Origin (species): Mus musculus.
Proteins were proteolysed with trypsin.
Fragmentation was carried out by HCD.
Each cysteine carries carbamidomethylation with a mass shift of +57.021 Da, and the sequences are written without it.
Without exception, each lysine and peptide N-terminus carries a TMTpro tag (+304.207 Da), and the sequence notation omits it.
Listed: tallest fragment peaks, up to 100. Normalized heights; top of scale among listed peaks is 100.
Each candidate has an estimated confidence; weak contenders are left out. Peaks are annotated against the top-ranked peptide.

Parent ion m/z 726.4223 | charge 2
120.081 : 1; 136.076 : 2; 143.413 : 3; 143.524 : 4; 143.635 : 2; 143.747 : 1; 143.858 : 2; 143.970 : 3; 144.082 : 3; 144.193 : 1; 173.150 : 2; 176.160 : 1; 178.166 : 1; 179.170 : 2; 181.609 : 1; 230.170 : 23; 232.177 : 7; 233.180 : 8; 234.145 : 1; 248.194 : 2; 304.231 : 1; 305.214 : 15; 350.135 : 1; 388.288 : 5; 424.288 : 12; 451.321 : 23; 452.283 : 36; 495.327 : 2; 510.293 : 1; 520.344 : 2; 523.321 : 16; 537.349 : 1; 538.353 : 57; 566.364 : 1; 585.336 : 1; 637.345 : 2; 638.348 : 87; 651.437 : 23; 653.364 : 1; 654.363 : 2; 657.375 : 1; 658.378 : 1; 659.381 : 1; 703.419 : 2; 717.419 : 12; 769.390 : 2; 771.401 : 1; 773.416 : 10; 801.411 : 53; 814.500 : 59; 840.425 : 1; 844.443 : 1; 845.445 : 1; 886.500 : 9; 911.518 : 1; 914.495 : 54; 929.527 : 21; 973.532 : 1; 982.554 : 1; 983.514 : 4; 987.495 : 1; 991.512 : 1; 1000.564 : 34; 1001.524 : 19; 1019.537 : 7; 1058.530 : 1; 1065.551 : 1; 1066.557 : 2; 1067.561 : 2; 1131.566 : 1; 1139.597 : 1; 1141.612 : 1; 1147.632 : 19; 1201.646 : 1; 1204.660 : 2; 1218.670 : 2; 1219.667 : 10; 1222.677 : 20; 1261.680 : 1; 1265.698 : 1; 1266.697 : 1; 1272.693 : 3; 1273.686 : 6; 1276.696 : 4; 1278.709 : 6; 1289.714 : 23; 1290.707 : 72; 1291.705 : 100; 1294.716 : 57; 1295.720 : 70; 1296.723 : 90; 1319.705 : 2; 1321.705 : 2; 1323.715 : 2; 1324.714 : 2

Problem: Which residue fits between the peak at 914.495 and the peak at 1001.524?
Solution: The difference is 87.029, which corresponds to serine (S), residue mass 87.032.

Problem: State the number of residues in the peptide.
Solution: 7 residues long.

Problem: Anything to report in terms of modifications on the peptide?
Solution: The answer is no.

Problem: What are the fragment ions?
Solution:
b3	638.35
y4	814.50
y2	538.35
b5	914.50
b4	801.41
b1	452.28
y6	1000.56
y3	651.44
y1	451.32
y5	929.53
b6	1001.52
b2	523.32
tag ion	305.21
parent-H2O^2	717.42
a1	424.29
a4	773.42
a5	886.50
b6-H2O	983.51
a2	495.33
y2-H2O	520.34
Imm-Y	136.08
Imm-F	120.08
y6-H2O	982.55
y5-H2O	911.52
int ADY	350.14
a6	973.53

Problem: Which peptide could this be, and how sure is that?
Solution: {"FADYISK": 0.99}

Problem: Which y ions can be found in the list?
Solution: y1, y2, y3, y4, y5 and y6.

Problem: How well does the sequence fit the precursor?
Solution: Referenced to the computed m/z of 726.4231, the error is -1.1 ppm.

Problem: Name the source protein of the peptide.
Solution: PRA1 family protein 3 (Arl6ip5, Q8R5J9), residues 179 to 185.

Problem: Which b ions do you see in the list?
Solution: b1, b2, b3, b4, b5 and b6.